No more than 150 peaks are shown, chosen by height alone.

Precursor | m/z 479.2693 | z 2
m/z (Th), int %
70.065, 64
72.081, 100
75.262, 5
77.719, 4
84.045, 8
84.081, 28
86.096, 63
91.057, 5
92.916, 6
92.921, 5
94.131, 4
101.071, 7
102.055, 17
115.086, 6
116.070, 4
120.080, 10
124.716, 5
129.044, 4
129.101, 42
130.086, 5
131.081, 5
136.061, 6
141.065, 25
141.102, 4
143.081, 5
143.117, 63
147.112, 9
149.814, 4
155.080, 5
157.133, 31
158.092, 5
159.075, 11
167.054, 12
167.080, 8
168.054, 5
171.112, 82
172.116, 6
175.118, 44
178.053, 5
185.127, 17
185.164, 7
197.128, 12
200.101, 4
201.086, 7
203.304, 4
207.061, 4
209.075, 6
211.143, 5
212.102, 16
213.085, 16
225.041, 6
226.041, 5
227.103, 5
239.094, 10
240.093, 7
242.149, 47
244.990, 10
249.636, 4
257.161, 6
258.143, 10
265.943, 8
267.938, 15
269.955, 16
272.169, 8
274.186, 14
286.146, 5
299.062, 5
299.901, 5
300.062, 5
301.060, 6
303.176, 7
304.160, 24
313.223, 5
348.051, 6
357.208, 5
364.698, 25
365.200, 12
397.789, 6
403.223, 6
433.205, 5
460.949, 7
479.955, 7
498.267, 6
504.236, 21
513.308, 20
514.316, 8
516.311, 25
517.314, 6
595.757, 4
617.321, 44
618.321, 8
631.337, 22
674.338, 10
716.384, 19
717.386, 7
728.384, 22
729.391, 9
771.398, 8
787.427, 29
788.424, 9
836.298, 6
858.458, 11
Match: VAAVLAEER [99%]
Mods: none
Molecular formula: C41H72N12O14
Calculated mass: 956.5291 Da
From protein: Malate dehydrogenase (Oxaloacetate-decarboxylating) (maeA, A0A0K2GC35)
Labelled peaks:
175.118	y1
304.160	y2
433.205	y3
504.236	y4
617.321	y5
716.384	y6
787.427	y7
858.458	y8
171.112	b2
242.149	b3
158.092	y1-NH3
286.146	y2-H2O
143.117	a2
115.086	internal-AA-CO
143.081	internal-AA
157.133	internal-LA-CO
185.127	internal-LA
201.086	internal-AE
72.081	V immonium
84.045	E-H2O immonium
86.096	L/I immonium
102.055	E immonium
172.116	b2 13C
618.321	y5 13C
717.386	y6 13C
788.424	y7 13C

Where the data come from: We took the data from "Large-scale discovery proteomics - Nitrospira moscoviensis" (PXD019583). The specimen is from Nitrospira moscoviensis. The sample: run type: fraction series; strain: M-1; genome: NZ_CP011801.1; material: cells; medium: NOB mineral salts medium with nitrite; setting: membrane bioreactor, steady state; extract: soluble protein fraction, high pH reversed-phase fractionated; fraction: high pH fraction 1. Enzymatic digestion was performed using trypsin. Acquisition instrument: Q Exactive.